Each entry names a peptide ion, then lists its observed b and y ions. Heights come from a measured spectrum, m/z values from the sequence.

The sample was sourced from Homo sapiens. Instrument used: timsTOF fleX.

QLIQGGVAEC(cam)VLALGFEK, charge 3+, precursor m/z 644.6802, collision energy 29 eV
```
(480.245,23%) = y4
(518.778,32%) = y9^2+
(540.314,14%) = b5
(593.329,66%) = y5
(597.336,33%) = b6
(664.366,100%) = y6
(696.404,28%) = b7
(767.441,49%) = b8
(777.451,57%) = y7
(876.519,22%) = y8
(896.484,7%) = b9
(1036.550,26%) = y9
(1056.514,18%) = b10
(1155.583,24%) = b11
(1165.592,20%) = y10
```

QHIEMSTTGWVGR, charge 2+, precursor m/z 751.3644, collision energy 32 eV
```
(379.209,23%) = b3
(508.251,12%) = b4
(517.288,40%) = y4
(574.310,100%) = y5
(639.292,51%) = b5
(675.357,74%) = y6
(776.405,49%) = y7
(827.372,48%) = b7
(863.437,33%) = y8
(994.477,24%) = y9
(1123.520,47%) = y10
(1236.604,33%) = y11
(1270.589,33%) = b11
```

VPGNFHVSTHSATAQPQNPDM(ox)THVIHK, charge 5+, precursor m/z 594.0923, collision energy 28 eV
```
(397.256,41%) = y3
(496.324,9%) = y4
(515.261,82%) = b5
(538.767,65%) = b10^2+
(547.277,90%) = y9^2+
(604.298,87%) = y10^2+
(668.326,54%) = y11^2+
(703.844,66%) = b14^2+
(716.854,49%) = y12^2+
(767.873,63%) = b15^2+
(816.400,34%) = b16^2+
(816.402,100%) = y14^2+
(937.451,40%) = b18^2+
(939.468,52%) = b9
(1093.546,34%) = y9
(1207.589,40%) = y10
```

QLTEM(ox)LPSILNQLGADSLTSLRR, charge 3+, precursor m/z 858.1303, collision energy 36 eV
```
(316.696,100%) = y5^2+
(472.240,34%) = b4
(538.296,31%) = y10^2+
(619.276,24%) = b5
(715.889,55%) = y13^2+
(732.360,23%) = b6
(772.431,74%) = y14^2+
(829.412,37%) = b7
(872.489,56%) = y16^2+
(916.444,49%) = b8
(921.016,69%) = y17^2+
(977.558,53%) = y18^2+
(1051.075,67%) = y19^2+
(1115.597,76%) = y20^2+
(1142.613,77%) = b10
(1166.120,66%) = y21^2+
(1222.662,43%) = y22^2+
```

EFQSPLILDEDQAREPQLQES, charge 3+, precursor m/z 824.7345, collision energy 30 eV
```
(363.151,18%) = y3
(405.177,64%) = b3
(476.235,75%) = y4
(701.346,9%) = y6
(702.346,22%) = b6
(815.430,78%) = b7
(821.907,73%) = b14^2+
(830.389,43%) = y7
(886.429,63%) = b15^2+
(928.514,51%) = b8
(942.471,45%) = y16^2+
(990.997,23%) = y17^2+
(998.984,100%) = b17^2+
(1055.526,61%) = b18^2+
(1057.527,9%) = y9
(1119.556,88%) = b19^2+
```

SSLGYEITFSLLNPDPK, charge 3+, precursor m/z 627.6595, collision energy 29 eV
```
(456.245,66%) = y4
(570.288,100%) = y5
(637.283,70%) = b6
(683.372,75%) = y6
(796.456,17%) = y7
(851.415,87%) = b8
(883.488,51%) = y8
(998.483,39%) = b9
(1637.806,12%) = b15
```